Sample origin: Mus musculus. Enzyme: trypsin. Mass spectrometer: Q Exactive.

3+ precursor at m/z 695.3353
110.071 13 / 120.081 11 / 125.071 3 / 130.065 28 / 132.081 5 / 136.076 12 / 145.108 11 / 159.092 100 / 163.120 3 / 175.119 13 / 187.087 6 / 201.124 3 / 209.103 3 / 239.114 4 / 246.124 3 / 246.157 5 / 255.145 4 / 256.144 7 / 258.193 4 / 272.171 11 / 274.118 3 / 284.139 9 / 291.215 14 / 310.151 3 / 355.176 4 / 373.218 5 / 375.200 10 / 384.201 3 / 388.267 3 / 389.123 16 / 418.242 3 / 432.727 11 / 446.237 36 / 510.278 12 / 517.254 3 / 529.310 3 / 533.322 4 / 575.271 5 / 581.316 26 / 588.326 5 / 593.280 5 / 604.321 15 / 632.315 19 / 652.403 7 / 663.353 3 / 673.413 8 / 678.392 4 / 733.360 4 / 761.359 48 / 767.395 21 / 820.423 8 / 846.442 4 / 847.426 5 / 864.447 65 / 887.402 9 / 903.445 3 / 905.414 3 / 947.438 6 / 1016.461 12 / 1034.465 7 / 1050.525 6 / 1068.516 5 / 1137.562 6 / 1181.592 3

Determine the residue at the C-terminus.
R, arginine.

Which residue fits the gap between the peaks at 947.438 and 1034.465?
A difference of 87.027 is observed; it matches serine (S), residue mass 87.032.

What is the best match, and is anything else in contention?
* [iTRAQ4plex]-TEAWEWSWPWAHTPR [0.99]

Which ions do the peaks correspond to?
159.092 is imm W, 864.447 is y7, 761.359 is b5, 446.237 is b3, 581.316 is y5, 767.395 is y6, 632.315 is b4, 604.321 is a4, 175.119 is y1, 110.071 is imm H, 1016.461 is b7-18, 510.278 is y4, 272.171 is y2, 145.108 is intact tag, 432.727 is y7^2, 375.200 is b2, 284.139 is internal WP, 256.144 is internal WP-28, 1034.465 is b7, 1137.562 is y9, 1050.525 is y8, 947.438 is b6, 373.218 is y3, 246.157 is b1, 593.280 is internal PWAHT, 847.426 is y7-17, 733.360 is a5, 846.442 is y7-18, 239.114 is internal HT, 255.145 is y2-17, 355.176 is internal PWA, 384.201 is y6^2, 310.151 is internal AHT, 418.242 is a3, 274.118 is internal WS, 246.124 is internal WS-28, 517.254 is y8-17^2, 209.103 is internal AH

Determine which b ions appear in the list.
b1, b2, b3, b4, b5, b6 and b7.